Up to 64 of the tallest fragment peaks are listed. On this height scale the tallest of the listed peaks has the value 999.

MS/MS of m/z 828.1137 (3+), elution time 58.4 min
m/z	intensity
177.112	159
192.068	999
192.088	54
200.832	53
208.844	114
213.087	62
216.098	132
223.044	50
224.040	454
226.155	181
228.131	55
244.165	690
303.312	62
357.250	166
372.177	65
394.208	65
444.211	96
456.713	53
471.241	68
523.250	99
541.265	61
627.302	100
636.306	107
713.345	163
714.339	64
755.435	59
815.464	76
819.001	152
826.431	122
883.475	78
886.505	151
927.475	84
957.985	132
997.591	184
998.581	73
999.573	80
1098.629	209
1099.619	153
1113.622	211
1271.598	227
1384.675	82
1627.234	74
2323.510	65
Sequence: AGTESLPKVEGSDITGIEEIVIPK [highly likely, 90%]
Modifications: none
Calculated monoisotopic mass: 2481.3214 Da
Mass error: -0.9 ppm
Share of listed intensity explained: 34%
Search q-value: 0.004
Protein's organism: Mus musculus
Stretches of unproven order: A1-V9, E10-D13, G16-V21, P23-K24
Annotated peaks:
y2-18: 226.155
y2: 244.165
y3: 357.250
int. EEIV: 471.241
b6-18: 541.265
b13-18^2+: 627.302
b13^2+: 636.306
b9: 883.475
y9: 997.591
y10: 1098.629
b13: 1271.598
b14: 1384.675

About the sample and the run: The sample derives from Mus musculus. Sample details: strain: NIH-3T3; material: fibroblast cells; treatment: retroviral transduction of ARHGAP36-LAP; time: 24 hours after transduction; medium: DMEM with 10% calf serum; extract: LAP tandem affinity purification (anti-GFP and S-protein beads), on-bead digest. Protease: trypsin.